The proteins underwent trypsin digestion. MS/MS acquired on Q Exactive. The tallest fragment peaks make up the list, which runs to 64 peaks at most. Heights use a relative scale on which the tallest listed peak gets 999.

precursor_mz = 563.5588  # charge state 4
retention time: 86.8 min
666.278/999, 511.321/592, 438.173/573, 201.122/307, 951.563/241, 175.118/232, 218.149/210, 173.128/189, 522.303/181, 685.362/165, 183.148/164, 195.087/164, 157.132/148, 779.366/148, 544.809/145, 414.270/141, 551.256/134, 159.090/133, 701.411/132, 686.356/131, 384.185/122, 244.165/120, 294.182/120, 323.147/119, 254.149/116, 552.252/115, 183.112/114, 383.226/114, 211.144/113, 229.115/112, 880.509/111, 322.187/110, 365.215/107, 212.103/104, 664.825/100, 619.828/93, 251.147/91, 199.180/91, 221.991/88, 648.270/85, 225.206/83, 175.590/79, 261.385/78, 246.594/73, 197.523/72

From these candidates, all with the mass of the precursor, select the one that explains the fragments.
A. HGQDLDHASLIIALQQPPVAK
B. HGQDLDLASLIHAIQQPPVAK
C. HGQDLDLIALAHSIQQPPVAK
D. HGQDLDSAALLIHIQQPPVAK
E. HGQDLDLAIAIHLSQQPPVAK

Best fit: B
Matches among the b and y ions: 11 for A, 14 for B, 11 for C, 10 for D and 10 for E.

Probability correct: 99%
Peaks accounted for: 195.087 b2 | 201.122 y2-NH3 | 218.149 y2 | 229.115 int DL | 251.147 int IH | 294.182 int PPV | 322.187 int IHA | 323.147 b3 | 365.215 int PPVA | 414.270 y4 | 438.173 b4 | 511.321 y5 | 544.809 y10++ | 551.256 b5 | 648.270 b6-H2O | 666.278 b6 | 686.356 b13++ | 701.411 y13++ | 779.366 b7 | 880.509 y8 | 951.563 y9